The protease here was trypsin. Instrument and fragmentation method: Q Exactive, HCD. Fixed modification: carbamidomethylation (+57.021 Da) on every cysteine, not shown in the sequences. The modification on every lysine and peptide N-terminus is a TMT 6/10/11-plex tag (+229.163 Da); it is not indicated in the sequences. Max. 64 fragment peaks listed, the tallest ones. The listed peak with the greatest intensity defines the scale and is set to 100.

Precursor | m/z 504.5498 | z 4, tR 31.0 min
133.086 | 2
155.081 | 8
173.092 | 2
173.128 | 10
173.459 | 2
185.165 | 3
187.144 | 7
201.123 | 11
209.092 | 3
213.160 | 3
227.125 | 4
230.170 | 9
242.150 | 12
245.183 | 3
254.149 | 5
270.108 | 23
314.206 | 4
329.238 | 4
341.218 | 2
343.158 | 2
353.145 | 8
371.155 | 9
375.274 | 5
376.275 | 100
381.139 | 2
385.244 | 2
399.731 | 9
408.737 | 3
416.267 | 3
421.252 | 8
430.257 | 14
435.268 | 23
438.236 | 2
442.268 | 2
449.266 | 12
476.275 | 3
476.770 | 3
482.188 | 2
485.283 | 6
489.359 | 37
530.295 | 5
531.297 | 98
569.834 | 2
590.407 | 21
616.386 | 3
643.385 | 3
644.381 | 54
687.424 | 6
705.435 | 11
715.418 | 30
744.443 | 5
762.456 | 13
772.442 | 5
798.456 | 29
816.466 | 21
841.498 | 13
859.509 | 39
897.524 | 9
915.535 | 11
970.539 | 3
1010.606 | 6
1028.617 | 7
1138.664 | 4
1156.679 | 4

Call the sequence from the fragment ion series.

The precursor is at m/z 504.5498, its charge is 4+, and its neutral mass is 2014.170 Da.

The y-ion series, read from the C-terminus, with a start of 19.018 (water plus a proton):
y1 376.275: +357.257 = K(+229.16)
y2 489.359: +113.084 = L/I
y3 590.407: +101.048 = T
y4 705.435: +115.028 = D
y5 762.456: +57.021 = G
y6 859.509: +97.053 = P
Subtracting the last y ion from MH+: 1155.67 = a gap, left open

b ions read from the N-terminal end; the starting point is a proton (1.007):
b1 329.238: +328.231 = V with the terminal +229.16
b2 416.267: +87.029 = S
b3 531.297: +115.030 = D
b4 644.381: +113.084 = L/I
b5 715.418: +71.037 = A
b6 816.466: +101.048 = T
b7 915.535: +99.069 = V
b8 1028.617: +113.082 = L/I
b9 1156.679: +128.062 = Q

Record: peptide VSDIATVLQPGDTLK, matched; mass 2014.172 Da, calculated. The masses do not tell L from I, so that choice is not read from the ladders.

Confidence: 99%
Annotated peaks: [(376.275, "y1"), (489.359, "y2"), (245.183, "y2++"), (590.407, "y3"), (705.435, "y4"), (762.456, "y5"), (859.509, "y6"), (430.257, "y6++"), (329.238, "b1"), (416.267, "b2"), (531.297, "b3"), (644.381, "b4"), (715.418, "b5"), (816.466, "b6"), (915.535, "b7"), (1028.617, "b8"), (1156.679, "b9"), (687.424, "y4-H2O"), (744.443, "y5-H2O"), (841.498, "y6-H2O"), (421.252, "y6-H2O++"), (970.539, "y7-NH3"), (485.283, "y7-H2O++"), (798.456, "b6-H2O"), (897.524, "b7-H2O"), (1010.606, "b8-H2O"), (1138.664, "b9-H2O"), (616.386, "a4"), (155.081, "int(PG)"), (173.092, "int(AT)"), (173.128, "int(TV-CO)"), (185.165, "int(VL-CO)"), (201.123, "int(TV)"), (213.160, "int(VL)"), (242.150, "int(LQ)"), (270.108, "int(PGD)"), (314.206, "int(TVL)"), (341.218, "int(VLQ)"), (371.155, "int(PGDT)"), (385.244, "int(IATV)"), (442.268, "int(TVLQ)"), (230.170, "intact tag")]